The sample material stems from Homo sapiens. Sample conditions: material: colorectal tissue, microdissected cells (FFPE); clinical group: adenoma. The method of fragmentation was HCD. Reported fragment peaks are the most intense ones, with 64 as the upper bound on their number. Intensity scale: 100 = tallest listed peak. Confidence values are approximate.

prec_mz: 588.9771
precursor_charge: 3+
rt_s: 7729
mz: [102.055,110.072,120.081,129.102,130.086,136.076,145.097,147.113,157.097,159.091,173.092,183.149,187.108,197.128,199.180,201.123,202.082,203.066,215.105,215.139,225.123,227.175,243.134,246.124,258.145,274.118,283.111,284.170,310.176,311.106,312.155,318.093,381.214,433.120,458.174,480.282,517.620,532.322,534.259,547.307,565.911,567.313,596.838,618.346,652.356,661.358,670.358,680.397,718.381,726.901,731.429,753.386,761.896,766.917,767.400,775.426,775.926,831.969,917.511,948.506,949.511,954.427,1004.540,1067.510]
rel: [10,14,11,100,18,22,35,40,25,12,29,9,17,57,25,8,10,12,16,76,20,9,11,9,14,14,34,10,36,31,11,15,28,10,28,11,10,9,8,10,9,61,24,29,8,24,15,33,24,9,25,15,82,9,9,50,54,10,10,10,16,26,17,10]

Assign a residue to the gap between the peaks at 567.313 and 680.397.
Difference 113.084, in line with leucine or isoleucine (L/I) (residue mass 113.084).

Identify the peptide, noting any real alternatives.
{"ELSNEERNLLSVAYK": "99%"}

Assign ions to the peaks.
m/z 102.055: a1
m/z 129.102: y1-H2O
m/z 130.086: y1-NH3
m/z 136.076: immonium Y
m/z 147.113: y1
m/z 187.108: int. SV
m/z 199.180: int. LL-CO
m/z 201.123: int. LS
m/z 202.082: int. SN
m/z 215.139: a2
m/z 225.123: b2-H2O
m/z 227.175: int. LL
m/z 243.134: b2
m/z 258.145: int. SVA
m/z 310.176: y2
m/z 312.155: b3-H2O
m/z 381.214: y3
m/z 480.282: y4
m/z 532.322: y9²⁺
m/z 534.259: b9-H2O²⁺
m/z 567.313: y5
m/z 596.838: y10²⁺
m/z 652.356: y11-H2O²⁺
m/z 661.358: y11²⁺
m/z 680.397: y6
m/z 718.381: y12²⁺
m/z 753.386: y13-NH3²⁺
m/z 761.896: y13²⁺
m/z 954.427: b8-H2O
m/z 1067.510: b9-H2O